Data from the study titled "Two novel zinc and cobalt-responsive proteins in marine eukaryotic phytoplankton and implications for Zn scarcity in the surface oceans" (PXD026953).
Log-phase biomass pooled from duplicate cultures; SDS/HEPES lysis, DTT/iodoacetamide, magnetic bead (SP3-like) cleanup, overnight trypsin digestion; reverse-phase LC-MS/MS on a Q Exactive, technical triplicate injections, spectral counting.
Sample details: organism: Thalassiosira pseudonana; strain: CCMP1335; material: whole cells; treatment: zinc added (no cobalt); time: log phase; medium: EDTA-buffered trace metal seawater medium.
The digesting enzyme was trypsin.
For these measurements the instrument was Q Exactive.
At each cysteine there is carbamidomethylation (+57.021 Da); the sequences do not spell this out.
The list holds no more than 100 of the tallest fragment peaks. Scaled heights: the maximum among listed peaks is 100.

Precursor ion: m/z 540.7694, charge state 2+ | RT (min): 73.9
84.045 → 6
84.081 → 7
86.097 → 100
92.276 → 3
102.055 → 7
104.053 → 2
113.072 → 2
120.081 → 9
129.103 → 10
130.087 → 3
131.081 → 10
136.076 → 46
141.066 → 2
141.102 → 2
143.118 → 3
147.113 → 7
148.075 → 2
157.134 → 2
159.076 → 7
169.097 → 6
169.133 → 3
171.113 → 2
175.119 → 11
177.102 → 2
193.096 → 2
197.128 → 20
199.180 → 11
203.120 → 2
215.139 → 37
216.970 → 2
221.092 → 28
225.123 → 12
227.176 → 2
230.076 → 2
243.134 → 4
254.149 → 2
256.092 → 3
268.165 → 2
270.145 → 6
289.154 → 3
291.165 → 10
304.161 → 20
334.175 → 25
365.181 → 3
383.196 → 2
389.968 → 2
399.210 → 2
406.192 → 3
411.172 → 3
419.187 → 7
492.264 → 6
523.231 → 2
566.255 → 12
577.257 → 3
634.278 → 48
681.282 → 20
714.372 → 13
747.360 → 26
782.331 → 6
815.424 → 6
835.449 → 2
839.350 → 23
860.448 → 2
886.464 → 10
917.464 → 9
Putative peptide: YGLLGGNDSGK (99%)
Mods: none | Chemical formula: C46H73N13O17 | Error: -0.5 ppm | Intensity explained: 54% | Observed mass: 1079.524 Da | Order not shown by the fragments: G6-N7, S9-G10
Fragment matches:
147.113  y1
291.165  y3
406.192  y4
577.257  y6
634.278  y7
747.360  y8
860.448  y9
917.464  y10
221.092  b2
334.175  b3
129.103  y1-H2O
130.087  y1-NH3
365.181  y8-H2O 2+
193.096  a2
143.118  int GL-CO
171.113  int GL
199.180  int LL-CO
227.176  int LL
230.076  int ND
84.081  Imm-K-NH3
86.097  Imm-L/I
136.076  Imm-Y